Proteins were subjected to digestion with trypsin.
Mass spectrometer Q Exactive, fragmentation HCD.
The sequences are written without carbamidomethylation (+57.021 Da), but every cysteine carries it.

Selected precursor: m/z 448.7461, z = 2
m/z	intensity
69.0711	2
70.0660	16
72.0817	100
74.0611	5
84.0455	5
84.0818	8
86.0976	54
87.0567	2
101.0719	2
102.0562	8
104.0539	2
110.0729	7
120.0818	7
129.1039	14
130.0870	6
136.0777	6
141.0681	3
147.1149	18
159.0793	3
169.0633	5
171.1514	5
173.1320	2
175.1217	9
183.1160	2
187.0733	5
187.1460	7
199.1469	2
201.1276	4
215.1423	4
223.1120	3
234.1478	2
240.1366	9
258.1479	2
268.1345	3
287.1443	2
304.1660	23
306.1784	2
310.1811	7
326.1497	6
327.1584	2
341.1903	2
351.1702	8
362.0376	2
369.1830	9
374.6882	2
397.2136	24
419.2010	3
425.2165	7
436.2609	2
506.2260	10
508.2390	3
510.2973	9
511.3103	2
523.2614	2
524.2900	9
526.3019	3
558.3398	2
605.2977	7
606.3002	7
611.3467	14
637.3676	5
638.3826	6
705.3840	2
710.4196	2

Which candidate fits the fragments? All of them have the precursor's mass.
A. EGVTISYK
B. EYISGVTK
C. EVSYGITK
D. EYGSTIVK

A, which is EGVTISYK.

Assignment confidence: 0.99
Peak annotations: imm. V = 72.08; imm. T = 74.06; imm. E-H2O = 84.05; imm. K-NH3 = 84.08; imm. L/I = 86.10; a1 = 102.06; y1-H2O = 129.10; y1-NH3 = 130.09; imm. Y = 136.08; y1 = 147.11; a2 = 159.08; b2-H2O = 169.06; int. VT-CO = 173.13; int. VT-H2O = 183.12; b2 = 187.07; int. TI-CO = 187.15; int. VT = 201.13; int. TI = 215.14; a3 = 258.15; b3-H2O = 268.13; y5²⁺ = 306.18; y2 = 310.18; b4-H2O = 369.18; y3 = 397.21; y4 = 510.30; y5 = 611.35; y6 = 710.42